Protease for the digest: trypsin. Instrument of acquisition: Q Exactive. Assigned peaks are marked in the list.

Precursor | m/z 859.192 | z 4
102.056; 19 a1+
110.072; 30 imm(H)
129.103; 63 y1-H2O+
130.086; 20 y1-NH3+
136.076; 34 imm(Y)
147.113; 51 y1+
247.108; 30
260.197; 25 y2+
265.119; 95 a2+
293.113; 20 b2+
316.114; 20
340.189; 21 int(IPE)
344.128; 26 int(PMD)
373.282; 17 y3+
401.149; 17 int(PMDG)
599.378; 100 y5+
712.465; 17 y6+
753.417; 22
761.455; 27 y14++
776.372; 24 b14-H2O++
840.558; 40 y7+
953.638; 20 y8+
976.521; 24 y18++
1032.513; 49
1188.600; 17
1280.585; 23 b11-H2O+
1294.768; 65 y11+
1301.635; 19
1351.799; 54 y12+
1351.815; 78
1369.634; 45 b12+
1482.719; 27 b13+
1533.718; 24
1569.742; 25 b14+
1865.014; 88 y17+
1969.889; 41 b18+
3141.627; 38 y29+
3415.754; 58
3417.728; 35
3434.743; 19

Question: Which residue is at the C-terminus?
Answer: K, that is, lysine.

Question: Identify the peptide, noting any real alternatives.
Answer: EYNGQYHVLHGAISPMDGIGPEDIKIPELLK
Chance of being right: 99%

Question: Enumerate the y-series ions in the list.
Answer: y1, y2, y3, y5, y6, y7, y8, y11, y12, y14, y17, y18 and y29.

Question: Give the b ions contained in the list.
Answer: b2, b12, b13, b14 and b18.

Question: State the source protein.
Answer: Recombination protein RecR (recR, P24277), residues 99 to 129.

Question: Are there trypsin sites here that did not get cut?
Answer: The sequence shows 1: after K25.